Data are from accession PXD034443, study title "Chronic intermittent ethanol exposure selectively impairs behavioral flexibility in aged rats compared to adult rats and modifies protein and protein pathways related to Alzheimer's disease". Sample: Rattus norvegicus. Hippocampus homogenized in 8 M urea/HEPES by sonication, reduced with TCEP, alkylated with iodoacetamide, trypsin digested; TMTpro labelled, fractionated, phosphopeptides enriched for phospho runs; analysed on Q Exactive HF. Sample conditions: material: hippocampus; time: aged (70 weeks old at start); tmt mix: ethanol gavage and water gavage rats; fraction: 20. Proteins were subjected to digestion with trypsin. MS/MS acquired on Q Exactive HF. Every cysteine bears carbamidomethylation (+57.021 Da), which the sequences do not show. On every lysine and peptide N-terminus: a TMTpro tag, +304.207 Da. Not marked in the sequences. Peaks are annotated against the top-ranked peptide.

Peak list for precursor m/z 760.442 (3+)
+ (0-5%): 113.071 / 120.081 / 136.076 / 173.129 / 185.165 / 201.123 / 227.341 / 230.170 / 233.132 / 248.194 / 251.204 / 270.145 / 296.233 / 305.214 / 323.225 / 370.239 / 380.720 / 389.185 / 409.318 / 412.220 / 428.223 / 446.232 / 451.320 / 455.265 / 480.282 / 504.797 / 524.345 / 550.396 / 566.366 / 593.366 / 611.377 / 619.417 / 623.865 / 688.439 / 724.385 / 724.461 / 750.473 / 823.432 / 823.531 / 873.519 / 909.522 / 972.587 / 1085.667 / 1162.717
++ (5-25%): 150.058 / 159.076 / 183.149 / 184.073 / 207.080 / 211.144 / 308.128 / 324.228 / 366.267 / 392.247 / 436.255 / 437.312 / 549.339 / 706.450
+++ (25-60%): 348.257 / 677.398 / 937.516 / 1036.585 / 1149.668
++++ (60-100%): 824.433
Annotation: 150.058 (y1), 159.076 (internal TG), 173.129 (internal IS-CO), 183.149 (internal LP-CO), 201.123 (internal IS), 207.080 (y2), 211.144 (internal LP), 305.214 (intact tag), 308.128 (y3), 324.228 (internal LPL), 389.185 (y4-H2O), 436.255 (b1), 437.312 (internal LPLI), 524.345 (internal PLIIS), 549.339 (b2), 611.377 (internal PLIISS), 677.398 (b3), 824.433 (b4), 873.519 (b5-CH4SO), 909.522 (a5), 937.516 (b5), 972.587 (b6-CH4SO), 1036.585 (b6), 1085.667 (b7-CH4SO), 1149.668 (b7)
Call: MLQM(+15.99)LVLPLIISSLVTGM
Certainty: high
Modified residues: oxidation on M4
Formula: C97[13C]7H184N20[15N]2O27S3
Calculated mass: 2278.3039 Da
Explained intensity: 71%
Backbone bonds with an ion: 10 of 17
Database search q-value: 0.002
From protein: Excitatory amino acid transporter 1 (Slc1a3, P24942)
Species: Rattus norvegicus
Neutral mass: 2278.304 Da
Cleavage: one end was not made by the enzyme
Residues whose order the peaks leave open: P8-V15